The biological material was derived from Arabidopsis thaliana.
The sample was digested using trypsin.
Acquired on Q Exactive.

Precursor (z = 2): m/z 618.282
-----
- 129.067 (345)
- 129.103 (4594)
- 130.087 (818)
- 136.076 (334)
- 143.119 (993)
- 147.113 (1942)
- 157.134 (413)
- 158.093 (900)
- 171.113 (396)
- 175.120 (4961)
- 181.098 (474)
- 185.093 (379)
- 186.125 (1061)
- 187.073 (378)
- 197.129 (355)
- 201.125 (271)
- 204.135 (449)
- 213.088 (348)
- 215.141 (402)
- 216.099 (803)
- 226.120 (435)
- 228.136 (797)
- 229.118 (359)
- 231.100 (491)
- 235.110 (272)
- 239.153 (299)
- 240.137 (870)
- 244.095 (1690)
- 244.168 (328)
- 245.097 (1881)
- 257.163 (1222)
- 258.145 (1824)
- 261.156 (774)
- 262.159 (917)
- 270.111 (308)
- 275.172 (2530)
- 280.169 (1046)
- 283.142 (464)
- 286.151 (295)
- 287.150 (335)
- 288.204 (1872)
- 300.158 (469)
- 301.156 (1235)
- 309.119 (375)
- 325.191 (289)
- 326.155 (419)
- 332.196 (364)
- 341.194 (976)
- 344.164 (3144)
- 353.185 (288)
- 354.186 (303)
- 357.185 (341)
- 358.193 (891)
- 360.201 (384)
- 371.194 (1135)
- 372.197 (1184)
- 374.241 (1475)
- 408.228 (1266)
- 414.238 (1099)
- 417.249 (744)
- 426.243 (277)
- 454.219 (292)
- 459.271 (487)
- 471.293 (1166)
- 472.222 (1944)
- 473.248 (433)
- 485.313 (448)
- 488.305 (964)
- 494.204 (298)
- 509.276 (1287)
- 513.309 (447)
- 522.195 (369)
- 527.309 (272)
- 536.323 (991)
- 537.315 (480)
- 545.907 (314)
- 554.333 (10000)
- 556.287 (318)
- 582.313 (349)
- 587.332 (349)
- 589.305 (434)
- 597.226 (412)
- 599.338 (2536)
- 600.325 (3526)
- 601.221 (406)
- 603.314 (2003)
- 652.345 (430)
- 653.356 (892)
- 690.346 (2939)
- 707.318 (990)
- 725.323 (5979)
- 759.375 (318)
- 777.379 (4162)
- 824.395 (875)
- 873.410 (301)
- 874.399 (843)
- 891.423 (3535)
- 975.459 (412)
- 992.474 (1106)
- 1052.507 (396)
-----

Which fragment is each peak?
[(175.12, "y1"), (777.38, "y7"), (891.42, "y8"), (690.35, "y6"), (603.31, "y5"), (288.20, "y2"), (244.10, "b3"), (992.47, "y9"), (158.09, "y1-NH3"), (874.40, "y8-NH3"), (216.10, "a3"), (417.25, "y3"), (759.38, "y7-H2O"), (873.41, "y8-H2O")]

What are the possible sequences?
GGETNSSGEEIR (almost certain)

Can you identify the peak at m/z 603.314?
Ion y5 is the peak at m/z 603.314: the last 5 residues (GEEIR), charge 1+.

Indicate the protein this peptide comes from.
tRNA (guanine(37)-N(1))-methyltransferase 1 (At3g56120, Q93YU6), residues 308 to 319 (other genes whose proteins hold it: 3).

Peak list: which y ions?
y1, y2, y3, y5, y6, y7, y8 and y9.